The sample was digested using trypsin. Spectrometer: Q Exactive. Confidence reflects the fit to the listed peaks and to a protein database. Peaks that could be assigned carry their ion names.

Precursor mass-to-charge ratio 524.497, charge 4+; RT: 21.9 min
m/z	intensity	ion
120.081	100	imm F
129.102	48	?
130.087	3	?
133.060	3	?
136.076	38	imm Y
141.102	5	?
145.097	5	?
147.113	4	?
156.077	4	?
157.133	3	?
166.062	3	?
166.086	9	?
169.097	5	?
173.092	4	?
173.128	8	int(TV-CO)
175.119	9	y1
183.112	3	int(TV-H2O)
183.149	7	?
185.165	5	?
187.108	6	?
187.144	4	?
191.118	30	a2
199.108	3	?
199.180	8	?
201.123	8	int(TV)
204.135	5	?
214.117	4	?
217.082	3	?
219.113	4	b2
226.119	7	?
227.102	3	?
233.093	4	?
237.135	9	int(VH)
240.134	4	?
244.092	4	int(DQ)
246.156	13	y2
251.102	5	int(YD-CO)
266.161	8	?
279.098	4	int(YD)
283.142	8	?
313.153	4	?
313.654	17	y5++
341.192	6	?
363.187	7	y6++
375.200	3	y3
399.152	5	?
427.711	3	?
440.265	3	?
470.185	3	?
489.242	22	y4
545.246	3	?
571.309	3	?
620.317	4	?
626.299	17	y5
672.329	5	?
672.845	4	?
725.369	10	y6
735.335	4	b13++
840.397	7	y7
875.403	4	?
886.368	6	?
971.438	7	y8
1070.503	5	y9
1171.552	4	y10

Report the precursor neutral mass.
M = (m/z − 1.00728) × 4 = 2093.959 Da.

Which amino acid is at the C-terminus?
Arginine [R].

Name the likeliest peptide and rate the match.
AFYDQGNKTVMDVHNEAR [firm, 99%]

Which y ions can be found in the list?
y1, y2, y3, y4, y5, y6, y7, y8, y9 and y10.